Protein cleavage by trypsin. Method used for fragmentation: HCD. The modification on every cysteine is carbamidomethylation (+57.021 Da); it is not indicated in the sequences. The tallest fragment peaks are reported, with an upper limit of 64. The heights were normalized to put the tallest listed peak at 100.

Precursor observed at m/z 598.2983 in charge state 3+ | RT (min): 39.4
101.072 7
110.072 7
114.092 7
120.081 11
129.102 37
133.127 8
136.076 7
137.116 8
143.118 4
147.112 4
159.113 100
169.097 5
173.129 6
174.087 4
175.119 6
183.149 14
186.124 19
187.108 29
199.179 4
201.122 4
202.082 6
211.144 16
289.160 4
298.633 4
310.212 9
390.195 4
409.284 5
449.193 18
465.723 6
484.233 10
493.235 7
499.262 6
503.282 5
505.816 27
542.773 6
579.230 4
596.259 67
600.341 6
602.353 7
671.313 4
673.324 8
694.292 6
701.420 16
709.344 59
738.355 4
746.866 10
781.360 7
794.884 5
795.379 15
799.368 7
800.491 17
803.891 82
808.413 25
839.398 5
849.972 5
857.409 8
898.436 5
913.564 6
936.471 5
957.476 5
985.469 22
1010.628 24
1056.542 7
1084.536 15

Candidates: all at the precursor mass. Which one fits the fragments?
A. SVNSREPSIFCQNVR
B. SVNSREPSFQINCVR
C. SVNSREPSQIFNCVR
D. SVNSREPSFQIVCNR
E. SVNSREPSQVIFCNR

E (SVNSREPSQVIFCNR).

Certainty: confident, 99%
Annotated peaks:
Imm-Q: 101.072
Imm-F: 120.081
a2: 159.113
b2-H2O: 169.097
NS-CO internal: 174.087
y1: 175.119
b2: 187.108
NS internal: 202.082
y2: 289.160
y4(2+): 298.633
y3: 449.193
b9-H2O(2+): 484.233
b9(2+): 493.235
b10(2+): 542.773
y4-NH3: 579.230
y4: 596.259
b6: 673.324
y5: 709.344
y12-NH3(2+): 738.355
y12(2+): 746.866
y13-H2O(2+): 794.884
y13-NH3(2+): 795.379
y13(2+): 803.891
y6: 808.413
b8-H2O: 839.398
b8: 857.409
y7: 936.471
a9: 957.476
b9: 985.469
a10: 1056.542
b10: 1084.536